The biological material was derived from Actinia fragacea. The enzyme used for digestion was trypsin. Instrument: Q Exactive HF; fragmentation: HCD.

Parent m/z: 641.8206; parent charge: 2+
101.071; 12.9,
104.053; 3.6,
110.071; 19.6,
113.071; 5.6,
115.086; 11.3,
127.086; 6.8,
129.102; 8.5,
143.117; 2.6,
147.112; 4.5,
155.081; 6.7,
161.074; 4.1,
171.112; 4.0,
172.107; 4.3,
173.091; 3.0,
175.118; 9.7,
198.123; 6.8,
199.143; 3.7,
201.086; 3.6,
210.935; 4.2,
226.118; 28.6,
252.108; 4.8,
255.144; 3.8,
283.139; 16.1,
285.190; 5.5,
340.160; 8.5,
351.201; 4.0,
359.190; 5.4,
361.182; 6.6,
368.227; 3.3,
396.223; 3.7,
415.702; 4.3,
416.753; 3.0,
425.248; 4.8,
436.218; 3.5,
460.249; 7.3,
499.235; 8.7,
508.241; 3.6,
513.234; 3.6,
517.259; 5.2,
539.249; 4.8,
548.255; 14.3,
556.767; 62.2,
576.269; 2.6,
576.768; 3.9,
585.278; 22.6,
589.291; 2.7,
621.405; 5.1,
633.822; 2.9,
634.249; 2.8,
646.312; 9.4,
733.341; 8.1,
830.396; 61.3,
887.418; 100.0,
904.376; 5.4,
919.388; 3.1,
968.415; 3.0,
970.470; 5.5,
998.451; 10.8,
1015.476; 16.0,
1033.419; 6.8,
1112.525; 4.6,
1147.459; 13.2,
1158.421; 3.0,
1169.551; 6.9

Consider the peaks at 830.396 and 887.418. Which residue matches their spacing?
Gap 57.022: glycine (G), residue mass 57.021.

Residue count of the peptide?
Residue count: 13.

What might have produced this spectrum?
IGPQGPSGEVGER, probability 99%

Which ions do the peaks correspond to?
887.42 -> y9+, 556.77 -> y11++, 830.40 -> y8+, 226.12 -> PQ internal, 585.28 -> y12++, 283.14 -> GPQ internal, 1015.48 -> y10+, 548.26 -> y11-NH3++, 101.07 -> imm(Q), 998.45 -> y10-NH3+, 175.12 -> y1+, 646.31 -> y6+, 499.24 -> y10-H2O++, 340.16 -> GPQG internal, 733.34 -> y7+, 460.25 -> y4+, 1169.55 -> y12+, 198.12 -> PQ-CO internal, 127.09 -> GP-CO internal, 155.08 -> GP internal, 361.18 -> y3+, 1112.53 -> y11+, 415.70 -> y8++, 171.11 -> b2+, 576.77 -> y12-NH3++, 396.22 -> b4+, 508.24 -> y10++, 436.22 -> b5-NH3+, 368.23 -> a4+, 589.29 -> y5+, 143.12 -> a2+, 576.27 -> y12-H2O++

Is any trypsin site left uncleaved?
None present.

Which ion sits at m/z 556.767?
The signal at m/z 556.767 is annotated y11++: the last 11 residues (PQGPSGEVGER), charge 2+.

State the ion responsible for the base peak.
m/z 887.418, ion y9+, the last 9 residues (GPSGEVGER), charge 1+.